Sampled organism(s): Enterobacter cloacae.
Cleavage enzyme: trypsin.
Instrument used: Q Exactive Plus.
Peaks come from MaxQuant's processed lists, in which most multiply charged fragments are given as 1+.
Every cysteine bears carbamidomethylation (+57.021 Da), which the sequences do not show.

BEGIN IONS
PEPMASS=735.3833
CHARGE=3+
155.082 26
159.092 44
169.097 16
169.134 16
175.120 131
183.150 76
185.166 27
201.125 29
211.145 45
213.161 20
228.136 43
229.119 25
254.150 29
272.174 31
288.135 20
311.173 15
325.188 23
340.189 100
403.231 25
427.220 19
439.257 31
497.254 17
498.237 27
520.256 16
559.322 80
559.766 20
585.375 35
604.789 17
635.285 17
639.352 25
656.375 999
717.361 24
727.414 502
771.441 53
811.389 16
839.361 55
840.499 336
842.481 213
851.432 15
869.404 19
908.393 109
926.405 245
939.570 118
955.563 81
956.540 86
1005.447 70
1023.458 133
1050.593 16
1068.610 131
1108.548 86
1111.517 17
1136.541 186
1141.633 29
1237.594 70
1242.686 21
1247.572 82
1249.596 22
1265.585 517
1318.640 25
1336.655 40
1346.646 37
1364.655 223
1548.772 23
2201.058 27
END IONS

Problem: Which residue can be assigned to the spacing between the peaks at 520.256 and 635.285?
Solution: Delta = 115.029; match: aspartate (D) (residue mass 115.027).

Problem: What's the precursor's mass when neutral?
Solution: 2203.128 Da, calculated as (m/z − 1.00728) × 3.

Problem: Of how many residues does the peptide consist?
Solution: 21 residues.

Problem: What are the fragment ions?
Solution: y1 +R = 175.120, y3 +ID = 403.231, y5 +GV = 559.322, y6 +P = 656.375, y7 +A = 727.414, y8 +I = 840.499, y9 +V = 939.570, y10 +E = 1068.610, b2 +GP = 155.082, b3 +V = 254.150, b5 +EH = 520.256, b6 +D = 635.285, b9 +GFS = 926.405, b10 +P = 1023.458, b11 +I = 1136.541, b12 +E = 1265.585, b13 +V = 1364.655, b15 +IA = 1548.772, y6-NH3 = 639.352, y10-H2O = 1050.593, b9-H2O = 908.393, b10-H2O = 1005.447, b11-H2O++ = 559.766, b12-H2O = 1247.572, b13-H2O = 1346.646, a11 = 1108.548, a12 = 1237.594, a13 = 1336.655, internal AP = 169.097, internal PI-CO = 183.150, internal VI-CO = 185.166, internal VE-CO = 201.125, internal PI = 211.145, internal VI = 213.161, internal VE = 229.119, internal APGV = 325.188, internal PIE = 340.189, internal SPIE = 427.220, internal PIEV = 439.257

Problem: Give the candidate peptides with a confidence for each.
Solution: GPVEHDGFSPIEVIAPGVIDR [very strong]

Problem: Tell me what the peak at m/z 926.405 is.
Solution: The peak at m/z 926.405 is the ion b9, which here means the first 9 residues (GPVEHDGFS), charge 1+.

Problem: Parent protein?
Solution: ATP synthase subunit alpha (atpA, A0A330GMN2), residues 119 to 139; number of other genes with the same peptide: 1.

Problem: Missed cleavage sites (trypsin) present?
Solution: No missed cleavages.